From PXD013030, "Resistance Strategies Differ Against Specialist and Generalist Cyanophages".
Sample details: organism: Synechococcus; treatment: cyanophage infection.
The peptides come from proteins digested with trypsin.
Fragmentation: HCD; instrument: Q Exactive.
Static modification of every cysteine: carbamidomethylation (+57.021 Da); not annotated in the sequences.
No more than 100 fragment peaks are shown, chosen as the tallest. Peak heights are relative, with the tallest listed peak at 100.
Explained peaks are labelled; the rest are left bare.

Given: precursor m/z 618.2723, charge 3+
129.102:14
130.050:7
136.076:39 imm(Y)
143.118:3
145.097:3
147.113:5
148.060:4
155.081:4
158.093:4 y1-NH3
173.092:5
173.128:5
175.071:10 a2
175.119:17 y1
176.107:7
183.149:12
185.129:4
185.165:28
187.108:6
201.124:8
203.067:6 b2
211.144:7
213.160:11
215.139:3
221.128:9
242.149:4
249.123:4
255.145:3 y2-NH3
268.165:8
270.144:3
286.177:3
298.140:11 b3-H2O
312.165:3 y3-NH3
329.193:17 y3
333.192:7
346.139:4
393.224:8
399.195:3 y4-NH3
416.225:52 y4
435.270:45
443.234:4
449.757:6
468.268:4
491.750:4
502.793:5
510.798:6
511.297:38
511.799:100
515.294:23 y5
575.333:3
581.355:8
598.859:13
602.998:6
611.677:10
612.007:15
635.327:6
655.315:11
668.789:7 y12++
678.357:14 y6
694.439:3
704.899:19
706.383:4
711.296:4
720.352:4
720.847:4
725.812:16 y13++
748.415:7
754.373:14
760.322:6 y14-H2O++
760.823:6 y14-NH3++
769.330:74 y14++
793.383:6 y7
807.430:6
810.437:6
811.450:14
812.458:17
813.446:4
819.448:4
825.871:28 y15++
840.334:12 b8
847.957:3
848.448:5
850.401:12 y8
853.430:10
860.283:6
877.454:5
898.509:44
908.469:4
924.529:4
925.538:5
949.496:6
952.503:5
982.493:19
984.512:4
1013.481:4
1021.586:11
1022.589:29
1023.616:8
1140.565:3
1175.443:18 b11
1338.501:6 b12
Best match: DSISNTAEYGDYVSGPR, carrying a sodium ion in place of a proton (+21.982 Da) at an undetermined site [fairly high]
Neutral mass: 1851.795 Da